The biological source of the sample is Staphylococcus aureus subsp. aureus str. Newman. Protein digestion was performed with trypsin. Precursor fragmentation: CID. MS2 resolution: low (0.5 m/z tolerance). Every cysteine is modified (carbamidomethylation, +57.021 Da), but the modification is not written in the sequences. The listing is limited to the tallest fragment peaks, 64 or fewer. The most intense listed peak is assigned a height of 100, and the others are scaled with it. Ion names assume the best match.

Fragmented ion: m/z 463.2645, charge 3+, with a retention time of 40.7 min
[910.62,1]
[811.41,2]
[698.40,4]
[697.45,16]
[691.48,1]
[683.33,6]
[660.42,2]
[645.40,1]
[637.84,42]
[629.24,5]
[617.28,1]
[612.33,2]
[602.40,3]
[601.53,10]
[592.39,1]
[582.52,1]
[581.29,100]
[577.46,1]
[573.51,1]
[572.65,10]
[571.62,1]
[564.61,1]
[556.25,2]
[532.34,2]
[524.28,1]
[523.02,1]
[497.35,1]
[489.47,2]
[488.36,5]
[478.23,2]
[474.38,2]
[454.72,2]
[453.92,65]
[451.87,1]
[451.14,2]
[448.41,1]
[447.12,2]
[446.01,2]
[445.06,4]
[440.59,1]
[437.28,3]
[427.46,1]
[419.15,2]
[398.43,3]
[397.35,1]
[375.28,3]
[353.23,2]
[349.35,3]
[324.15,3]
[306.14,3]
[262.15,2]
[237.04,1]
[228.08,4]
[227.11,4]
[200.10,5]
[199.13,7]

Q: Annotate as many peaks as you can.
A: 683.33 = y6, 811.41 = y7, 581.29 = y10++, 637.84 = y11++, 227.11 = b2, 478.23 = b4, 324.15 = b3-NH3, 437.28 = b8-H2O++, 199.13 = a2, 572.65 = y10-H2O++ or y10-NH3++

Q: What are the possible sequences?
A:
#1 IINHVQADQITK[+8.0142], probability 0.99

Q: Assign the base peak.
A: Peak m/z 581.29 -> y10++: the last 10 residues (NHVQADQITK), charge 2+.

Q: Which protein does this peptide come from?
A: Uncharacterized protein (NWMN_2091, A0A0H3KI57), residues 99 to 110.